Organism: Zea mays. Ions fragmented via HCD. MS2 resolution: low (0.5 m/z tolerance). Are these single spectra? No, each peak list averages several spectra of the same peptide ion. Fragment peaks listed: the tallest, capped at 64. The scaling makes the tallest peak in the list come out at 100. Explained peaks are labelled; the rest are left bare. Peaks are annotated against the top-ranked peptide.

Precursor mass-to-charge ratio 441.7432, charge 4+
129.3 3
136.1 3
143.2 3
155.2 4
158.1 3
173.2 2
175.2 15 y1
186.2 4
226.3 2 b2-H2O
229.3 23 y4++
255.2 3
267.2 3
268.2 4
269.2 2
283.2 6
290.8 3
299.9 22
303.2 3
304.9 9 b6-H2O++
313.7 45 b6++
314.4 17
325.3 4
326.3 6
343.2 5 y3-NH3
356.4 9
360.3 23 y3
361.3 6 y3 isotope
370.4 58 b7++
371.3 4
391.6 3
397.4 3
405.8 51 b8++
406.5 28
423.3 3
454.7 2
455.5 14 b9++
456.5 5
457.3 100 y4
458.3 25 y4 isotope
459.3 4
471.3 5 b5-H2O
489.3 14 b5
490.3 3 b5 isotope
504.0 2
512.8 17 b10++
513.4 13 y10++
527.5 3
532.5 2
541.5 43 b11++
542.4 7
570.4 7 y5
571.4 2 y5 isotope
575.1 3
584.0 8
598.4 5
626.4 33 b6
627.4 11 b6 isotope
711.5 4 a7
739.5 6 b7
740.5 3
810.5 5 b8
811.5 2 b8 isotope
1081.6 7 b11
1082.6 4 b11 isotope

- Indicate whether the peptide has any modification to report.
  No, none to report.

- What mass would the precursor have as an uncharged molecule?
  It comes to 1762.944 Da, via (m/z − 1.00728) × 4.

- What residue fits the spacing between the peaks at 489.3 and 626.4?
  The residue mass of histidine (H) is 137.1, which matches the gap of 137.1.

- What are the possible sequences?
  RSSASHLAVDGILPGQR - 0.99

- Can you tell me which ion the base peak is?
  m/z: 457.3 | Ion: y4 | Description: the last 4 residues (PGQR), charge 1+

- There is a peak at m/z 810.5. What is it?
  Assignment for m/z 810.5: b8, i.e. the first 8 residues (RSSASHLA), charge 1+.

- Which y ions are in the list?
  y1, y3, y4, y5 and y10.

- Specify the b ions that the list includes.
  b5, b6, b7, b8, b9, b10 and b11.